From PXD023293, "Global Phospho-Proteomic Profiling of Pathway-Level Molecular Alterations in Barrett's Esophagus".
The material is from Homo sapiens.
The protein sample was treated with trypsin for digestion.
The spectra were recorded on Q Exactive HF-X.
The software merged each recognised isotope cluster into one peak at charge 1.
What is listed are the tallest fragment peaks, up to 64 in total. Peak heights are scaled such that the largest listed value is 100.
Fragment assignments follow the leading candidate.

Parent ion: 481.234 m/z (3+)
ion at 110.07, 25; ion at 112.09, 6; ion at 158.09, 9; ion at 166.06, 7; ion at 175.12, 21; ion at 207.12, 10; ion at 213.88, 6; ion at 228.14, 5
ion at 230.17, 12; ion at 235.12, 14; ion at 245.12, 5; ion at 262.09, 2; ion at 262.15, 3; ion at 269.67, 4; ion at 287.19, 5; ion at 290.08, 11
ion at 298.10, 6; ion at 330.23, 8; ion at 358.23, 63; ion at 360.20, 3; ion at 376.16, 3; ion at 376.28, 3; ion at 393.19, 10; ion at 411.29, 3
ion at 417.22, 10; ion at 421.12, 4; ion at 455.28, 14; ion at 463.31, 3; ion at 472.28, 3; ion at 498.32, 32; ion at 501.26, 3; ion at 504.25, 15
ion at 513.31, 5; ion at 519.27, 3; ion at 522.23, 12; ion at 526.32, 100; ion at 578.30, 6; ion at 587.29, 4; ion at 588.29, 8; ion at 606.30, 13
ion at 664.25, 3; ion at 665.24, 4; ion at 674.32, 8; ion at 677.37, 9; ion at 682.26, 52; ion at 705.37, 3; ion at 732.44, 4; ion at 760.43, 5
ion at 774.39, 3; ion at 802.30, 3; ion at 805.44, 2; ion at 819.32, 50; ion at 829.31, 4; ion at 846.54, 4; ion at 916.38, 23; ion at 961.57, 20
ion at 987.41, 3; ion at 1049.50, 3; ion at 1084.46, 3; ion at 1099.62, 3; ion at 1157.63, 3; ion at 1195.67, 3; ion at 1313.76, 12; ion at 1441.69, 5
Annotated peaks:
y1 +R 175.12
y2 +S 262.15
y3 +M 393.19
y4 +E 522.23
y5 +C[Carbamidomethyl] 682.26
y6 +H 819.32
y7 +P 916.38
y8 +A 987.41
y9 +P 1084.46
b1 +[TMT6plex]-G 287.19
b2 +A 358.23
b3 +P 455.28
b4 +A 526.32
b6 +PH 760.43
b8 +C[Carbamidomethyl]E 1049.50
y1-NH3 158.09
y2-NH3 245.12
y3-NH3 376.16
y5-H2O 664.25
y5-NH3 665.24
y6-NH3 802.30
a2 330.23
a4 498.32
a6 732.44
precursor 1441.69
internal-PH-CO 207.12
internal-PH 235.12
internal-C[Carbamidomethyl]E-CO 262.09
internal-C[Carbamidomethyl]E 290.08
internal-HC[Carbamidomethyl] 298.10
internal-C[Carbamidomethyl]EM 421.12
Imm-H 110.07
Imm-R-NH3 112.09
intact tag 230.17
Possible peptides:
1. [TMT6plex]-GAPAPHC[Carbamidomethyl]EMSR, probability 0.99
Mods: a TMT 6/10/11-plex tag on the N-terminus and carbamidomethylation on C7
Formula: C56[13C]4H97N18[15N]O18S2
Protein match: Tapasin (TAPBP, O15533)
Protein positions: 85-95
Taxon: Homo sapiens
Measured neutral mass: 1440.680 Da
Residues whose order the peaks leave open: none